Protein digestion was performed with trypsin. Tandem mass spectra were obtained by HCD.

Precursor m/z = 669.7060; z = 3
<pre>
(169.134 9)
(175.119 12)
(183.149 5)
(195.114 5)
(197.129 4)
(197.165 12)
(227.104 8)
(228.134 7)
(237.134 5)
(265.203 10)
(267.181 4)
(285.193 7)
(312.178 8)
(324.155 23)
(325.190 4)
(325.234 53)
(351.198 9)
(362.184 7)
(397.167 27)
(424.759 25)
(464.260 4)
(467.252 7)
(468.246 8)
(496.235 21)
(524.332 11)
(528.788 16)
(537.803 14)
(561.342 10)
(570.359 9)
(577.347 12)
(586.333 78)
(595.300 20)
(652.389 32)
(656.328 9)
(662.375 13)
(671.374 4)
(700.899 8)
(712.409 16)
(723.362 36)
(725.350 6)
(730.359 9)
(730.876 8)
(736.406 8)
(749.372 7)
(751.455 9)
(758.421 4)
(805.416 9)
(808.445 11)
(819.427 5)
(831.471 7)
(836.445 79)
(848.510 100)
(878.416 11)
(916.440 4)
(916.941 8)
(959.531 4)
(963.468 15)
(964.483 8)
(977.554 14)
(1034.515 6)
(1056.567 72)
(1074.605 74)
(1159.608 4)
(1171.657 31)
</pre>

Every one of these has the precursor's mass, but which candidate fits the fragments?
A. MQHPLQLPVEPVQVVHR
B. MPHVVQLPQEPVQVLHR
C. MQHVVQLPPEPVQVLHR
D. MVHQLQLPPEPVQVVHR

C
In terms of matched b and y ions, the counts are 4 for A, 9 for B, 19 for C and 3 for D.

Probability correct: 0.99
Peak annotations: {"y1": 175.12, "y2": 312.18, "y4": 524.33, "y5": 652.39, "y6": 751.46, "y7": 848.51, "y7^2": 424.76, "y8": 977.55, "y9": 1074.61, "y9^2": 537.80, "y10": 1171.66, "y10^2": 586.33, "b3": 397.17, "b4": 496.24, "b5": 595.30, "b6": 723.36, "b6^2": 362.18, "b7": 836.45, "b8^2": 467.25, "a7": 808.45, "PV-28 internal": 169.13, "PP internal": 195.11, "PV internal": 197.13, "PE internal": 227.10, "VQ internal": 228.13, "HV internal": 237.13, "PPE internal": 324.16, "QHVV internal": 464.26}